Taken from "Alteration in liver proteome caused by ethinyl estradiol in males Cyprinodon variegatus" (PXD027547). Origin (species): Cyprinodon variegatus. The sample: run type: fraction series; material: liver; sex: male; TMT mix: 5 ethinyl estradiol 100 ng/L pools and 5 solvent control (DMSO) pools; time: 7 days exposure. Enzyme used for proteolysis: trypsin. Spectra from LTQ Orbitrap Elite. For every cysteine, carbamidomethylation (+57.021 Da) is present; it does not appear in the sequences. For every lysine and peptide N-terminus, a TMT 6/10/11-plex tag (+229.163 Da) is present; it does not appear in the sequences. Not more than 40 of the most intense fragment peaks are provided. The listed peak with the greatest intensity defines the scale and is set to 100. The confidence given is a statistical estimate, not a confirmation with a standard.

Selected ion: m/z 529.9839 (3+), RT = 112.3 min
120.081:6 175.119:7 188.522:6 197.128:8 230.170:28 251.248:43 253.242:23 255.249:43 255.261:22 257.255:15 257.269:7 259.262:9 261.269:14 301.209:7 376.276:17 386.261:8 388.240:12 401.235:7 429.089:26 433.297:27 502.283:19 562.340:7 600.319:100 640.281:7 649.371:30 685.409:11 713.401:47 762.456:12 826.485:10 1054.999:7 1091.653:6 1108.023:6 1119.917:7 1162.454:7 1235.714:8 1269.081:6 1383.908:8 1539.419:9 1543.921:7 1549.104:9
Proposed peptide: ASPDLIISEGK (very strong, 99%)
Chemical formula: C65[13C]8H124N14[15N]2O22 | Calculated monoisotopic mass: 1586.9285 Da | Mass error: +0.9 ppm | Matched intensity: 47% | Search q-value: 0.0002 | Neutral mass: 1586.930 Da | Stretches of unproven order: P3-D4
Assigned peaks: 230.170 (whole tag); 301.209 (b1); 376.276 (y1); 388.240 (b2); 433.297 (y2); 562.340 (y3); 600.319 (b4); 649.371 (y4); 685.409 (a5); 713.401 (b5); 762.456 (y5); 826.485 (b6)